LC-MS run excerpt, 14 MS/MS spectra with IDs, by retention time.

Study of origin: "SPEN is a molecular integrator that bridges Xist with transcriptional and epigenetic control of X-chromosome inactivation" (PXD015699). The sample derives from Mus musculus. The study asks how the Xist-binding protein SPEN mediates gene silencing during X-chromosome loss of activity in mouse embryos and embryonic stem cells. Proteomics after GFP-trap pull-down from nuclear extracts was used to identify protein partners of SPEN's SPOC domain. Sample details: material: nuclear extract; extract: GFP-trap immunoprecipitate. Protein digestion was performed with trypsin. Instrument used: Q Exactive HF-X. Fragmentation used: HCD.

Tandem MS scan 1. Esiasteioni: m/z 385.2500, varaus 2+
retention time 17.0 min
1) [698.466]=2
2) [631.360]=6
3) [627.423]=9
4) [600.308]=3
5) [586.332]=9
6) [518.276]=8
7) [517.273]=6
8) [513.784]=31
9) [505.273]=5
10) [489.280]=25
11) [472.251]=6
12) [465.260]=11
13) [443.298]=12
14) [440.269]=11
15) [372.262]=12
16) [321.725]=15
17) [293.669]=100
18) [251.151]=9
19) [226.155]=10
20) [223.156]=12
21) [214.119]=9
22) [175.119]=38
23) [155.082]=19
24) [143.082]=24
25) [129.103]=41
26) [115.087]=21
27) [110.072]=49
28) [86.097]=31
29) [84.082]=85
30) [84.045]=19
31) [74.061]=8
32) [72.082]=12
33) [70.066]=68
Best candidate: AAAIAPKK
Probability: 0.99
Chemical formula: C35H64N10O9
Theoretical neutral mass: 768.4858 Da
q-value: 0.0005
Protein: Protein MCM10 homolog (Mcm10, Q0VBD2)
Position in protein: 489-496
Stretches of unproven order: P6-K8
What each peak is:
- Imm-K-NH3, 84.082
- Imm-P, 70.066
- y1-H2O, 129.103
- Imm-L/I, 86.097
- b2, 143.082
- a2, 115.087
- y4, 443.298
- y3, 372.262
- b3, 214.119
- y6, 627.423

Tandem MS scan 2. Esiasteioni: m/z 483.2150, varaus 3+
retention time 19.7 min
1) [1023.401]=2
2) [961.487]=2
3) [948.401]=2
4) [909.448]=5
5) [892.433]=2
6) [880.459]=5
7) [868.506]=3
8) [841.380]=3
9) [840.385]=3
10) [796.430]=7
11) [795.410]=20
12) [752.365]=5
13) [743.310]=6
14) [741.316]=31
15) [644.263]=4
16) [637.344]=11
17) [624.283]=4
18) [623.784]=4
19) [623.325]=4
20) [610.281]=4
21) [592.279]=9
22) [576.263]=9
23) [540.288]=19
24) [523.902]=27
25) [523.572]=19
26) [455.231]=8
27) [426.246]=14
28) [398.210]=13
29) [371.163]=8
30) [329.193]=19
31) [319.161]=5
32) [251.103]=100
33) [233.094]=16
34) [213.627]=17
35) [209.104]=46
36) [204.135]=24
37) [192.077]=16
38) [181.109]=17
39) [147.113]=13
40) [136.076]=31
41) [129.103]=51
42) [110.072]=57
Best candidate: DYEMNPNHKDGK
Probability: 0.90
Chemical formula: C60H90N18O22S
Theoretical neutral mass: 1446.6198 Da
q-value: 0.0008
Protein: SAFB-like transcription modulator (Sltm, Q8CH25)
Position in protein: 296-307
Stretches of unproven order: D1-M4, P6-K9
What each peak is:
- a2, 251.103
- Imm-H, 110.072
- y1-H2O, 129.103
- Imm-Y, 136.076
- y2, 204.135
- y7, 795.410
- y1, 147.113
- y7++, 398.210
- internal-PNHKD, 592.279
- y10-H2O++, 576.263
- y8++, 455.231
- y8, 909.448
- y3, 319.161
- y8-NH3, 892.433

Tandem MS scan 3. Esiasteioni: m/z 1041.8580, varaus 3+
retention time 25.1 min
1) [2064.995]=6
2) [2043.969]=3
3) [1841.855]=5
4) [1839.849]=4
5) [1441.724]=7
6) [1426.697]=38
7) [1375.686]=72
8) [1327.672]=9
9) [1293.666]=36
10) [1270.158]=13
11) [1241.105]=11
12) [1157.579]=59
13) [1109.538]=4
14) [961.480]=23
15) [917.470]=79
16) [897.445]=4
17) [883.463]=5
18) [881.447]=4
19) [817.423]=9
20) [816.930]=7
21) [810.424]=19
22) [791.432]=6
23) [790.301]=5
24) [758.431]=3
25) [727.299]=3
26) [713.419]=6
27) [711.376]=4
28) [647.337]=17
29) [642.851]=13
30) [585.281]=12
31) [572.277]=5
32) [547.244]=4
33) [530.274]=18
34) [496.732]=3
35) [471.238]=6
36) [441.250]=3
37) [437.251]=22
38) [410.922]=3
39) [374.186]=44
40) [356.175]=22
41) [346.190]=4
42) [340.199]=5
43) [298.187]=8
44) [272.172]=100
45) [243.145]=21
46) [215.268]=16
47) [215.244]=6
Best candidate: GGKMPGGPKPGGGPGMGAPGGHPKPPHRGGGEPR
Probability: 0.90
Chemical formula: C133H211N47O37S2
Theoretical neutral mass: 3122.5515 Da
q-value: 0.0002
Protein: Splicing factor, proline- and glutamine-rich (Sfpq, Q8VIJ6)
Position in protein: 201-234
Stretches of unproven order: G1-K3, P8-K9, P10-A18, P19-G21, P23-K24, P25-R28, G29-E32, P33-R34
What each peak is:
- y2, 272.172
- y30++, 1375.686
- y25++, 1157.579
- b4, 374.186
- b32++, 1426.697
- internal-PGGPK, 437.251
- b4-H2O, 356.175
- b3, 243.145
- b9, 810.424
- y10++, 530.274
- y27++, 1270.158
- y12++, 642.851
- b7, 585.281
- y16++, 816.930
- b5, 471.238
- internal-PKPPHR, 713.419
- b24, 2064.995
- internal-GGPK, 340.199
- y6, 572.277
- b22, 1839.849
- a4, 346.190
- y13++, 711.376

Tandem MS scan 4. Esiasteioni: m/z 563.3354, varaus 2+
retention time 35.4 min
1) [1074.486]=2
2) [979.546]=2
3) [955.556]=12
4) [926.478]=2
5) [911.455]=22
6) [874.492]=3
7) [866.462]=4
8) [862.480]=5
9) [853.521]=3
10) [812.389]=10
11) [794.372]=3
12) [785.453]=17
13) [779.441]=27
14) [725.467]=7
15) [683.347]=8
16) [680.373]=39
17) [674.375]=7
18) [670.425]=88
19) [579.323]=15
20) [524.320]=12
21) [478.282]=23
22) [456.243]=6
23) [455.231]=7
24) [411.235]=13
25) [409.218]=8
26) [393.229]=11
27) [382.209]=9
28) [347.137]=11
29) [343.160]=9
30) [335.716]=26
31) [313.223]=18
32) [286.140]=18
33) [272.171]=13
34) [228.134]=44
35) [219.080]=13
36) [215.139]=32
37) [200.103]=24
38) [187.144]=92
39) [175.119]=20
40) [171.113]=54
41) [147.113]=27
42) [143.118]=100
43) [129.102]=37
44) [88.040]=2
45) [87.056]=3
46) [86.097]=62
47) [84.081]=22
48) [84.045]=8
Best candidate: GLGLDPGKQIK
Probability: 0.99
Chemical formula: C50H88N14O15
Theoretical neutral mass: 1124.6554 Da
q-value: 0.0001
Protein: DNA mismatch repair protein Msh2 (Msh2, P43247)
Position in protein: 502-512
Stretches of unproven order: G1-L2, P6-I10
What each peak is:
- a2, 143.118
- y6, 670.425
- Imm-L/I, 86.097
- b2, 171.113
- b3, 228.134
- y1-H2O, 129.102
- y1, 147.113
- y6++, 335.716
- y9++, 478.282
- Imm-K-NH3, 84.081
- internal-GLD, 286.140
- y7, 785.453
- internal-PGKQ, 411.235
- y9, 955.556
- internal-PGKQI, 524.320
- y7++, 393.229
- Imm-Q-NH3, 84.045
- b5, 456.243
- Imm-D, 88.040

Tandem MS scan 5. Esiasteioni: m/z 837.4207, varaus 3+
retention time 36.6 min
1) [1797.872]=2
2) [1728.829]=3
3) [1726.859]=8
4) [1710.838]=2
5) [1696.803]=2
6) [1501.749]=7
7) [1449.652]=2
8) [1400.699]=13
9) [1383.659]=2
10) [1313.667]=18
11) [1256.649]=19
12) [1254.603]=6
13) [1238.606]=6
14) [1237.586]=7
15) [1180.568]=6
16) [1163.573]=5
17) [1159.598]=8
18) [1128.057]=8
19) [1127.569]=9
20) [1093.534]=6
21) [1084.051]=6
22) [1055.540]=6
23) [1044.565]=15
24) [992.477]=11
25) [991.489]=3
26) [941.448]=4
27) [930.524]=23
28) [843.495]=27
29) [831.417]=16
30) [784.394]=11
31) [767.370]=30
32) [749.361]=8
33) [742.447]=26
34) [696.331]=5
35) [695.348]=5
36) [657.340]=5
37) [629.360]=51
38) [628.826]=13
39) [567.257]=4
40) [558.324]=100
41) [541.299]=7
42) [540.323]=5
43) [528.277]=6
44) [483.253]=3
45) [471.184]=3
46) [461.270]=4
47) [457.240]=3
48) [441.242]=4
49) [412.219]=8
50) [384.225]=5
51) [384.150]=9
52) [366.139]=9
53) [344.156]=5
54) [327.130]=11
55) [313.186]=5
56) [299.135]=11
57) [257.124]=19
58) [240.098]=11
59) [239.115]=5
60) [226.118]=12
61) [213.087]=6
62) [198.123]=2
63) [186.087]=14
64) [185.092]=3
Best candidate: QGASGPSKAPQTSGPDNSTLAPSNLK
Probability: 0.99
Chemical formula: C104H172N32O40
Theoretical neutral mass: 2509.2409 Da
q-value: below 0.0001
Protein: Zinc finger protein 217 (Zfp217, Q3U0X6)
Position in protein: 788-813
Stretches of unproven order: Q1-G2, P6-A9, P10-Q11, S23-K26
What each peak is:
- y5, 558.324
- y6, 629.360
- b9-NH3, 767.370
- y8, 843.495
- y7, 742.447
- y9, 930.524
- b3, 257.124
- y12, 1256.649
- y13, 1313.667
- parent-H2O+++, 831.417
- y10, 1044.565
- b2, 186.087
- y14, 1400.699
- y12++, 628.826
- internal-PQ, 226.118
- b3-NH3, 240.098
- internal-PSN, 299.135
- b9, 784.394
- b4-NH3, 327.130
- b11-NH3, 992.477
- b5-NH3, 384.150
- y23++, 1127.569
- y11, 1159.598
- y17, 1726.859
- internal-PSNL, 412.219
- b14-NH3, 1237.586
- y15, 1501.749
- y5-NH3, 541.299
- y21++, 1055.540
- b14, 1254.603
- b13-NH3, 1180.568
- internal-PD, 213.087
- y22++, 1084.051
- b12-NH3, 1093.534
- internal-PSK, 313.186
- b4, 344.156
- b3-H2O, 239.115
- internal-PSKA, 384.225
- y13++, 657.340
- b8-H2O, 695.348
- b8-NH3, 696.331
- y4, 461.270
- b7-H2O, 567.257
- b20++, 941.448
- b11-H2O, 991.489
- internal-PS, 185.092
- b16-NH3, 1449.652
- internal-PQ-CO, 198.123

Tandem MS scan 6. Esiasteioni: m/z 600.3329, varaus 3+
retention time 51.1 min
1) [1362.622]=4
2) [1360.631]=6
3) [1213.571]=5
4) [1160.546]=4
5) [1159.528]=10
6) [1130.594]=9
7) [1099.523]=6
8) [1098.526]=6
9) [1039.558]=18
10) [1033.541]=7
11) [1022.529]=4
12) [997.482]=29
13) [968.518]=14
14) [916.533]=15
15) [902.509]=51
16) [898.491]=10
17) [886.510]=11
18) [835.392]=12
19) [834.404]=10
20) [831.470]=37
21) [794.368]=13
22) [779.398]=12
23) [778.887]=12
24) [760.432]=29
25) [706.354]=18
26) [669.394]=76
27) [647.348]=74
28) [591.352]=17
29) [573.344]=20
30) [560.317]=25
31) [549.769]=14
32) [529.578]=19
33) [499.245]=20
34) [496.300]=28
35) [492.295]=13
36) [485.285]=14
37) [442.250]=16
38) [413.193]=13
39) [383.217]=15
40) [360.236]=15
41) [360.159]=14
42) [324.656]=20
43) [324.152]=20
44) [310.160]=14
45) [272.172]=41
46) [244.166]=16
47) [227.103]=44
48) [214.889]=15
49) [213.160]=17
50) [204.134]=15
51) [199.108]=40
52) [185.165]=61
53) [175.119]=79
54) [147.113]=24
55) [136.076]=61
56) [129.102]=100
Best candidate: KLAIENPMAALSAEGKR
Probability: 0.99
Chemical formula: C77H135N23O24S
Theoretical neutral mass: 1797.9771 Da
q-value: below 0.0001
Protein: Sal-like protein 4 (Sall4, Q8BX22)
Position in protein: 942-958
Stretches of unproven order: K1-L2, A3-N6, A13-E14, G15-K16
What each peak is:
- y1, 175.119
- b6, 669.394
- y6, 647.348
- y9, 902.509
- y8, 831.470
- y7, 760.432
- y5, 560.317
- b10, 1039.558
- y3, 360.236
- b9, 968.518
- y15++, 779.398
- y11, 1130.594
- y10, 1033.541
- b10-NH3, 1022.529

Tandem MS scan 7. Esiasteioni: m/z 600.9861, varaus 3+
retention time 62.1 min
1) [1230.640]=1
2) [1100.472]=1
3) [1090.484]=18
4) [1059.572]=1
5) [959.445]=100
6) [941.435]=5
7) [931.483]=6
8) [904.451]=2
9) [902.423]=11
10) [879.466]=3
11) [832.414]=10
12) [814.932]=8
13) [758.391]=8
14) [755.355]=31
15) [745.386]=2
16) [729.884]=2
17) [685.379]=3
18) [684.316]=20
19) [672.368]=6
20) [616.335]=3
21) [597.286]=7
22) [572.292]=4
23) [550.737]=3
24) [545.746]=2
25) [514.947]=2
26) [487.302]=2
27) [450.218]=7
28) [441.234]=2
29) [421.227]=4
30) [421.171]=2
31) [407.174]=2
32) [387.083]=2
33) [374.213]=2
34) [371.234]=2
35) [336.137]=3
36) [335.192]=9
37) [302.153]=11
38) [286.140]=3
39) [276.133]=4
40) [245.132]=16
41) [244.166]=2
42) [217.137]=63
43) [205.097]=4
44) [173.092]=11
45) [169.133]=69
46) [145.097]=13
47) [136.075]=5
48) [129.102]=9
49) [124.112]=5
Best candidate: TALGDIGNKVSEELQAR
Probability: 0.90
Chemical formula: C75H129N23O28
Theoretical neutral mass: 1799.9377 Da
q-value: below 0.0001
Protein: G2/mitotic-specific cyclin-B1 (Ccnb1, P24860)
Position in protein: 43-59
Stretches of unproven order: T1-A2, G7-N8, Q15-R17
What each peak is:
- a2, 145.097
- b2, 173.092
- y7, 832.414
- y14++, 758.391
- y15++, 814.932
- y8, 931.483
- y12++, 672.368
- y5, 616.335
- y6, 745.386
- y13++, 729.884
- y4, 487.302
- y3, 374.213
- y11, 1230.640
- y9, 1059.572

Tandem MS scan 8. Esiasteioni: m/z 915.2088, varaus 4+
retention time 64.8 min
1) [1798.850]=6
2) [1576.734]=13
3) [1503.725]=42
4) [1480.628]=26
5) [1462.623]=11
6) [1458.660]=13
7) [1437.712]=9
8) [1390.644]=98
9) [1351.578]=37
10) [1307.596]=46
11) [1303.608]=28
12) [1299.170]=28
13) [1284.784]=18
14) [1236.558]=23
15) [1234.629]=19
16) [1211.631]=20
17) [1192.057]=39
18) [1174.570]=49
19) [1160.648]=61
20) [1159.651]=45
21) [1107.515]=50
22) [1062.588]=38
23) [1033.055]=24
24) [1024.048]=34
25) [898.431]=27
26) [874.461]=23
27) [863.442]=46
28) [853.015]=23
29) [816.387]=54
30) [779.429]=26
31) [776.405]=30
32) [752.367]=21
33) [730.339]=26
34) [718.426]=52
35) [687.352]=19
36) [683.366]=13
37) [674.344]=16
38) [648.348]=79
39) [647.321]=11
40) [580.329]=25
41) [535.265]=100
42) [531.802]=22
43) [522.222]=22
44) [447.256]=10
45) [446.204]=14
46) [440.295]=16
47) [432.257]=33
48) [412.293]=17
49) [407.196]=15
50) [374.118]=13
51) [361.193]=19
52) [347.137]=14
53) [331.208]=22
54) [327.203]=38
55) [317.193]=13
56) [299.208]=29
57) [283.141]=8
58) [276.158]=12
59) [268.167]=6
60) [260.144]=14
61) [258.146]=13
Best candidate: VLSGTIHAGQPVKVLGENYTLEDEEDSQICTVGR
Probability: 0.90
Chemical formula: C156H253N43O56S
Theoretical neutral mass: 3656.7992 Da
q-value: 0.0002
Protein: 116 kDa U5 small nuclear ribonucleoprotein component (Eftud2, O08810)
Position in protein: 495-528
Stretches of unproven order: V1-A8, G9-V12, K13-T20, E25-D26, V32-R34
What each peak is:
- y5, 535.265
- y6, 648.348
- b12, 1160.648
- y10, 1107.515
- y8, 863.442
- y12, 1351.578
- b20-H2O++, 1024.048
- y4, 432.257
- y7, 776.405
- y13, 1480.628
- b8, 779.429
- b20++, 1033.055
- y11, 1236.558
- y3, 331.208
- b23++, 1211.631
- internal-QICT, 446.204
- internal-LSG, 258.146
- internal-EDE, 374.118
- y13-H2O, 1462.623
- internal-GQP, 283.141

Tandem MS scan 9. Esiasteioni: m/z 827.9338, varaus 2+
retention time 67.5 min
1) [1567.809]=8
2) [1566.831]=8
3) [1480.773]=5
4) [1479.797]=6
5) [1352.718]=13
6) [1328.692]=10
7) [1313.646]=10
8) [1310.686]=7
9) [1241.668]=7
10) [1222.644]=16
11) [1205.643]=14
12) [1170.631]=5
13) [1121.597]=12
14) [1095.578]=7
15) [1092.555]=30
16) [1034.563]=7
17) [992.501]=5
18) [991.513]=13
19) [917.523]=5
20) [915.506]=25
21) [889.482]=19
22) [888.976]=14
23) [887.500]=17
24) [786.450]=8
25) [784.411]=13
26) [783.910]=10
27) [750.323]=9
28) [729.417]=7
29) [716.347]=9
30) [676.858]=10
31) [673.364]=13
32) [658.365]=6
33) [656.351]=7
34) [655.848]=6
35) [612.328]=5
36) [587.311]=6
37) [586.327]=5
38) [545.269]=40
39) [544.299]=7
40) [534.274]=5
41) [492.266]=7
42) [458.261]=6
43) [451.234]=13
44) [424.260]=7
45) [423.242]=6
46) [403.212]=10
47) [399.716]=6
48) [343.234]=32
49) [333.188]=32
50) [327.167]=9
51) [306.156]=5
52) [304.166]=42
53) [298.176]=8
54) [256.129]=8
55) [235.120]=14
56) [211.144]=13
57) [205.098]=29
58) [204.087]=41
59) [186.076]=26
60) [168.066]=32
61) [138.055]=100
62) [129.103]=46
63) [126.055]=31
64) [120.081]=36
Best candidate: CIQSILKEEGEHIR
Probability: 0.90
Chemical formula: C70H119N21O23S
Theoretical neutral mass: 1653.8508 Da
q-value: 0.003
Protein: Nuclear pore complex protein Nup88 (Nup88, Q8CEC0)
Position in protein: 725-738
Stretches of unproven order: C1-Q3, S4-I5, E9-I13
What each peak is:
- b5, 545.269
- b8, 915.506
- a8, 887.500
- y10-H2O, 1205.643
- b7, 786.450
- y11++ isotope, 656.351
- y11, 1310.686
- b8++, 458.261
- b6, 658.365
- y11++, 655.848
- b13, 1480.773
Looks chimeric with: GFVFITFKEEDPVK/2 at m/z 828.44, with b2 205.098, b3 304.166, y3 343.234, b4 451.234, y6 716.347, y8 991.513, y9 1092.555, b11 1313.646, y11 1352.718

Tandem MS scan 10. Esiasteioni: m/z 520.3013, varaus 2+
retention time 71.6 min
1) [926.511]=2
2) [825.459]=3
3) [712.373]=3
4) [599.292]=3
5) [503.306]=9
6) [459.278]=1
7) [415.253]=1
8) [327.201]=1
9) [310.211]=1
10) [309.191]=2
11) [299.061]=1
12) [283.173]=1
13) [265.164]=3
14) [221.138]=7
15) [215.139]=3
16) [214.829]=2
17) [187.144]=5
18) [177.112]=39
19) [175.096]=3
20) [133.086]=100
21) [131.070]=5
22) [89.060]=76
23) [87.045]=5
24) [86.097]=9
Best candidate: ITLLNYFR
Probability: 0.90
Chemical formula: C50H78N12O12
Theoretical neutral mass: 1038.5862 Da
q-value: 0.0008
Protein: Serine/threonine-protein kinase PLK1 (Plk1, Q07832)
Position in protein: 476-483
Stretches of unproven order: N5-R8
What each peak is:
- Imm-L/I, 86.097
- a2, 187.144
- y6, 825.459
- y5, 712.373
- b2, 215.139
- y4, 599.292
- y7, 926.511
- b3-H2O, 310.211

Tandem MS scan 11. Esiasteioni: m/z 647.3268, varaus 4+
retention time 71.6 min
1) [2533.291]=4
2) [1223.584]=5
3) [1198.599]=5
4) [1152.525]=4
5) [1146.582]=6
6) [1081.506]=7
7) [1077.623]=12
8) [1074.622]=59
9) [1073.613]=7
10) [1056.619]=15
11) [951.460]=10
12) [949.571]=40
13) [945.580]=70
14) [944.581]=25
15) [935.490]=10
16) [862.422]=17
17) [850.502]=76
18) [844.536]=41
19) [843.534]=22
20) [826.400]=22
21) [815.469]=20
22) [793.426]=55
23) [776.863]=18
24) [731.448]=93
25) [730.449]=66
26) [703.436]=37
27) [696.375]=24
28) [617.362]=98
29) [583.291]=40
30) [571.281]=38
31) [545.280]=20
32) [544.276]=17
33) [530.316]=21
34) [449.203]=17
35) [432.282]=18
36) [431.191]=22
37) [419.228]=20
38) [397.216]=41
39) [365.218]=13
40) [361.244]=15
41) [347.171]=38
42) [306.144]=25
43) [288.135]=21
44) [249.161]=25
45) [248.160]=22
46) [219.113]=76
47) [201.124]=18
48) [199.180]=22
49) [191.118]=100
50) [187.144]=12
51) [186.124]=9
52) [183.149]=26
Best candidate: GAGKEQPLEMGVHSMVAAPLSMFAK
Probability: 0.90
Chemical formula: C113H184N30O33S3
Theoretical neutral mass: 2585.2804 Da
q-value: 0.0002
Protein: Transcription initiation factor TFIID subunit 2 (Taf2, B9EJX5)
Position in protein: 1111-1135
Stretches of unproven order: G1-Q6, P7-M15, S21-M22, F23-K25
What each peak is:
- y7, 793.426
- y7++, 397.216
- y5, 583.291
- b6, 571.281
- y6, 696.375
- b16++, 826.400
- y2-NH3, 201.124
- b15++, 776.863
- y3, 365.218
- y9, 935.490
- y18-NH3++, 951.460
- b11-NH3, 1081.506
Looks chimeric with: AFETLLGQALTK/2 at m/z 646.37, with b2 219.113, y2 248.160, y3 361.244, y4 432.282, b4 449.203, y6 617.362, y7 730.449, y9 944.581, y10 1073.613

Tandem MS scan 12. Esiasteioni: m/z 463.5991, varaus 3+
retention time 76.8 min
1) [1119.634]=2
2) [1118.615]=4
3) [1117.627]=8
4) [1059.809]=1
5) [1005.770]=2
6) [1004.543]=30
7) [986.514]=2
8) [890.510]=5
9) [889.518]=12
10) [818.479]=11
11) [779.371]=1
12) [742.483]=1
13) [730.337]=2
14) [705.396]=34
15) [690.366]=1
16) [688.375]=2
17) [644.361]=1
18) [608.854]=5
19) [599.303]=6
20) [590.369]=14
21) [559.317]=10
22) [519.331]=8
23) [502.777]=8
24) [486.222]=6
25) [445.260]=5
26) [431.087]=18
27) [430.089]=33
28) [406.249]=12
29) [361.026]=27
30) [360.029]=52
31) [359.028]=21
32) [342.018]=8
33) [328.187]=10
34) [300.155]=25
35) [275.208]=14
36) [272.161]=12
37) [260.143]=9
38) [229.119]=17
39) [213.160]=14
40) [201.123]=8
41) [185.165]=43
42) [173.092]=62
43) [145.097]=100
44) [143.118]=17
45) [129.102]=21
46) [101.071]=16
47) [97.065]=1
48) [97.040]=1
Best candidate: TAVLDAIDALMKK
Probability: 0.99
Chemical formula: C61H109N15O19S
Theoretical neutral mass: 1387.7745 Da
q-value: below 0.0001
Protein: Ran GTPase-activating protein 1 (Rangap1, P46061)
Position in protein: 490-502
Stretches of unproven order: T1-A2
What each peak is:
- a2, 145.097
- b2, 173.092
- internal-VL-CO, 185.165
- y6, 705.396
- y9, 1004.543
- internal-LDA, 300.155
- y1-H2O, 129.102
- internal-LD, 229.119
- y2, 275.208
- internal-VL, 213.160
- y5, 590.369
- y3, 406.249
- y8, 889.518
- b3, 272.161
- y7, 818.479
- internal-VLD, 328.187
- y10++, 559.317
- internal-MK, 260.143
- internal-LD-CO, 201.123
- y9++, 502.777
- y4, 519.331
- y10, 1117.627
- y8++, 445.260
- y11++, 608.854
- y6-NH3, 688.375

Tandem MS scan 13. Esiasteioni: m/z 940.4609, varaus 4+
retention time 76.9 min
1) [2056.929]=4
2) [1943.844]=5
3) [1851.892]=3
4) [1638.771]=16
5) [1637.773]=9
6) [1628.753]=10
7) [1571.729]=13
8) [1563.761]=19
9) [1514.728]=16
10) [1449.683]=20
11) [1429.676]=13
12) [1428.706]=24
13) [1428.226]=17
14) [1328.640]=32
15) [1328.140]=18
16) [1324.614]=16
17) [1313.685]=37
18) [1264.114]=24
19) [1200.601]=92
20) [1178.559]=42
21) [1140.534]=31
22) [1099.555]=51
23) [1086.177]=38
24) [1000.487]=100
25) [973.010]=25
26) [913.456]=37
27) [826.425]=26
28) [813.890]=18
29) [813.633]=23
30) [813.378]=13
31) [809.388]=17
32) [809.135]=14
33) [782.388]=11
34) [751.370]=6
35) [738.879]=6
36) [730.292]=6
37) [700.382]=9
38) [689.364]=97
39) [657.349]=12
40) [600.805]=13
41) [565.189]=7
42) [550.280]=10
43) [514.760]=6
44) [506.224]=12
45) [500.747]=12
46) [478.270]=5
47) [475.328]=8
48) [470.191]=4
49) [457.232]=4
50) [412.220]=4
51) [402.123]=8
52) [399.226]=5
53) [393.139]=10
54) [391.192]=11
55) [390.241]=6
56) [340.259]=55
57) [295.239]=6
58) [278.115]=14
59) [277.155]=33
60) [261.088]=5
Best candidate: LILYNDGDSLQYIERDGTESYLTVSSHPNSLMK
Probability: 0.99
Chemical formula: C164H256N42O57S
Theoretical neutral mass: 3757.8145 Da
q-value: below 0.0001
Protein: Serine/threonine-protein kinase PLK1 (Plk1, Q07832)
Position in protein: 442-474
Stretches of unproven order: D6-L10, Y12-E19, P28-N29, S30-K33
What each peak is:
- y9, 1000.487
- y6, 689.364
- y11, 1200.601
- b3, 340.259
- y10, 1099.555
- y29+++, 1086.177
- y8, 913.456
- y12, 1313.685
- internal-LY, 277.155
- y23++ isotope, 1328.640
- y30+++, 1140.534
- y7, 826.425
- y22++, 1264.114
- y23++, 1328.140
- y7-NH3, 809.388
- internal-YN, 278.115
- y11++, 600.805
- y28++, 1571.729
- y12++, 657.349
- y9++, 500.747
- internal-LYND, 506.224
- y14++, 782.388
- internal-YND, 393.139
- y29++, 1628.753
- y10++, 550.280
- internal-NDGD, 402.123
- y13++, 738.879
- internal-ILY, 390.241
- y4, 478.270
- y8++, 457.232
- internal-PNSL, 412.220

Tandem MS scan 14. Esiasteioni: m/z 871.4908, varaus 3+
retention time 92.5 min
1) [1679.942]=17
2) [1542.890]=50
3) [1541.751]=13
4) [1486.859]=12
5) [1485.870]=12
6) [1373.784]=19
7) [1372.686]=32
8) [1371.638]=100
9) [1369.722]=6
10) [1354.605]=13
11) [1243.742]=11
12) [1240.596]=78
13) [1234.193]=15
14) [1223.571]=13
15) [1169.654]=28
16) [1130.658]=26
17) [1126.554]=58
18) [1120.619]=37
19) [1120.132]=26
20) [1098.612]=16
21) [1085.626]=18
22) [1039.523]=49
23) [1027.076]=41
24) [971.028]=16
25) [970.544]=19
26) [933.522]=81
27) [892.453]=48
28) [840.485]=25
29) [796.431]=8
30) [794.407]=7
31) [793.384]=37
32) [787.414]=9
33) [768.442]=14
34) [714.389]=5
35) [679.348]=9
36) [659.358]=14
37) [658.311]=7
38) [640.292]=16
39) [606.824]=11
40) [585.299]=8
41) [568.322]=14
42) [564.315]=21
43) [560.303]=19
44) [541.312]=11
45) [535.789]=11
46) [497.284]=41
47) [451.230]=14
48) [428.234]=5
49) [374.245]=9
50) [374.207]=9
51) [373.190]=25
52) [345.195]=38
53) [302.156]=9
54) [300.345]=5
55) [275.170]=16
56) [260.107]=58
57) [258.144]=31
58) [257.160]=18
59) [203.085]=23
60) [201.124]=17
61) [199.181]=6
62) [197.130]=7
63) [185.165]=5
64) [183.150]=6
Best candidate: VGILTLRDYVLELGHPYLWVQK
Probability: 0.90
Chemical formula: C125H194N30O31
Theoretical neutral mass: 2611.4526 Da
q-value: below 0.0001
Protein: THO complex subunit 5 homolog (Thoc5, Q8BKT7)
Position in protein: 425-446
Stretches of unproven order: V1-V10, E12-L13, P16-Y17, Q21-K22
What each peak is:
- y7, 933.522
- b14, 1542.890
- b18++, 1027.076
- y2-NH3, 258.144
- b20++, 1169.654
- b19++, 1120.132
- b10, 1130.658
- b15++, 840.485
- b17++, 970.544
- y2-H2O, 257.160
- b15, 1679.942
- y2, 275.170
- internal-PYLWV, 659.358
- b13, 1485.870
- b11, 1243.742
- y8++, 535.789
- internal-PYLWVQ, 787.414
- y3, 374.245
- internal-PYL, 374.207
- y11, 1369.722